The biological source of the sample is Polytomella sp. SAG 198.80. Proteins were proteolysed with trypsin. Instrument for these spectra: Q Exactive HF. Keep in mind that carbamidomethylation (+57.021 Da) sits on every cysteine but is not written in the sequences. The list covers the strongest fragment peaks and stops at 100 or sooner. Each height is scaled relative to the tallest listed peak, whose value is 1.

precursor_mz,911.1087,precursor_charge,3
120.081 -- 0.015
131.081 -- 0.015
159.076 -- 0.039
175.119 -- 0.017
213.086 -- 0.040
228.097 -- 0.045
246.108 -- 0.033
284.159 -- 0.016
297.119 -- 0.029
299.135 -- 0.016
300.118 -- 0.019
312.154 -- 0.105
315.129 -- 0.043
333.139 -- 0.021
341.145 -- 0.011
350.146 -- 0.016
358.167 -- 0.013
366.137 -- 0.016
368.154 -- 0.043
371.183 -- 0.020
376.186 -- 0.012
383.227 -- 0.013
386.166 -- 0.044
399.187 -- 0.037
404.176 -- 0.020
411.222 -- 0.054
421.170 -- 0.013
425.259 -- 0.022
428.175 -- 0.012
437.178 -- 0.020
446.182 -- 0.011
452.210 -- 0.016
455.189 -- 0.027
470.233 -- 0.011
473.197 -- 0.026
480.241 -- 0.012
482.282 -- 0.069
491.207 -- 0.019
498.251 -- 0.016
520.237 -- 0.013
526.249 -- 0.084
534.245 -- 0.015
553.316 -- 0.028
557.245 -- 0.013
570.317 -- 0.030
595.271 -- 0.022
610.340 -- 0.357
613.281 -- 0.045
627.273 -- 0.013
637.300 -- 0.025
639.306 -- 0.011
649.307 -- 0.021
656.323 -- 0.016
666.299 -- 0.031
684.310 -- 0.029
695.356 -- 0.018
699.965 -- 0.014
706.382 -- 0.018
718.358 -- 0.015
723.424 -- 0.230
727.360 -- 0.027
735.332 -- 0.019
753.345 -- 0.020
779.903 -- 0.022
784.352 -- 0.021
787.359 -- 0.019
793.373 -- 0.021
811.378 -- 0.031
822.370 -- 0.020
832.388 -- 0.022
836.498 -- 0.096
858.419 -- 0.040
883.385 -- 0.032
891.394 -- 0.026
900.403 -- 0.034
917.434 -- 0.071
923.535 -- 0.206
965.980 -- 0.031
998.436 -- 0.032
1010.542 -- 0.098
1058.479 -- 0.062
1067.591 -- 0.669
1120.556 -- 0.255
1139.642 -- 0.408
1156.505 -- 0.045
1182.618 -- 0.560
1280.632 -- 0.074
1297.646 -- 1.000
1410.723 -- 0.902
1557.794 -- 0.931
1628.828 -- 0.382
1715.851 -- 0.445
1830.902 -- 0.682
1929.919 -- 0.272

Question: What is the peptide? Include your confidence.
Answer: SASSASPDVVDSAFLDDGSSLLGAGHLR 99%

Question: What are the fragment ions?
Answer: F immonium (120.08), a(2)+ (131.08), b(2)+ (159.08), y(1)+ (175.12), PD internal (213.09), b(3)-H2O+ (228.10), b(3)+ (246.11), SPD internal (300.12), PDV internal (312.15), b(4)-H2O+ (315.13), b(4)+ (333.14), FLD internal (376.19), b(5)-H2O+ (386.17), SPDV internal (399.19), b(5)+ (404.18), PDVV internal (411.22), DSAF internal (421.17), y(3)+ (425.26), b(6)-H2O+ (473.20), y(4)+ (482.28), b(6)+ (491.21), PDVVD internal (526.25), y(5)+ (553.32), y(6)+ (610.34), PDVVDS internal (613.28), y(7)+ (723.42), b(9)-H2O+ (784.35), y(8)+ (836.50), y(26)+++ (858.42), y(9)+ (923.54), b(11)-H2O+ (998.44), y(11)+ (1067.59), b(13)-H2O+ (1156.51), y(12)+ (1182.62), y(13)-NH3+ (1280.63), y(13)+ (1297.65), y(14)+ (1410.72), y(15)+ (1557.79), y(16)+ (1628.83), y(17)+ (1715.85), y(18)+ (1830.90)